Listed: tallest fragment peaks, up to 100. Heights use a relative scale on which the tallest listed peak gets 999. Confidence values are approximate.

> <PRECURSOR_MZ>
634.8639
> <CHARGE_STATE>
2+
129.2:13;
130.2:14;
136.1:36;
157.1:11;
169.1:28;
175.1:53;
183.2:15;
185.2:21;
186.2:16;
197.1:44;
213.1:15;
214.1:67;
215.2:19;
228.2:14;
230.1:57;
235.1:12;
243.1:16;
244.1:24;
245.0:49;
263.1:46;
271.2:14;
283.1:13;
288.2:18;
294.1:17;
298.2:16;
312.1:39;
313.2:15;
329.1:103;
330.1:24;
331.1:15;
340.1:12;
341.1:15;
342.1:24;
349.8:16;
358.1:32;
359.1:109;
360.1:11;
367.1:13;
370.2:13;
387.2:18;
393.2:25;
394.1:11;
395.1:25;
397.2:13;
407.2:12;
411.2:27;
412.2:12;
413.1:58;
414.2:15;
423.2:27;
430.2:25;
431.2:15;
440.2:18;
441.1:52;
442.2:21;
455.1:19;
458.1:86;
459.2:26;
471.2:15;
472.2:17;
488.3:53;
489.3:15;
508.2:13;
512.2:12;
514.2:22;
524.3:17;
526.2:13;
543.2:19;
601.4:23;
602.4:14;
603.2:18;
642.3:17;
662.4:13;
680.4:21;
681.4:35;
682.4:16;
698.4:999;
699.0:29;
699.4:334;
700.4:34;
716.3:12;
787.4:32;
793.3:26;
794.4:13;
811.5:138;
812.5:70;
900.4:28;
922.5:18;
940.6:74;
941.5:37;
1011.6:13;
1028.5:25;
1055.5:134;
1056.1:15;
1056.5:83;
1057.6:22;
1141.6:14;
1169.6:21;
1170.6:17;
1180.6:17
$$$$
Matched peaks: y6+ (698.4); y7+ (811.5); y9+ (1055.5); b3+ (329.1); b4+ (458.1); y8+ (940.6); y7+ isotope (812.5); b2+ (214.1); y1+ (175.1); y4+ (488.3); b4-NH3+ (441.1); b2-NH3+ (197.1); b3-NH3+ (312.1); y8+ isotope (941.5); y6-NH3+ (681.4); b4+ isotope (459.2); a4+ (430.2); y5+ (601.4); y6-H2O+ (680.4); y10+ (1169.6); b4-NH3+ isotope (442.2); y10+ isotope (1170.6); y6-NH3+ isotope (682.4); y4+ isotope (489.3)
Best match: VNDEIPITVIR
Confidence: confident
Modified residues: none; Molecular formula: C56H97N15O18; Monoisotopic mass: 1267.7136 Da; Matched intensity: 52%; From protein: Calcium-translocating P-type ATPase, PMCA-type (Tery_4809, Q10VG7); Residues: 109-119; Order not fixed by the main ion series: T8-I10

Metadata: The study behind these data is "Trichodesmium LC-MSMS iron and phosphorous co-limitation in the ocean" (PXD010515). The biological source of the sample is Trichodesmium erythraeum IMS101. The sample: strain: IMS101. Proteins were subjected to digestion with trypsin. MS used: Orbitrap Fusion. Fragment m/z values are accurate only to about 0.5.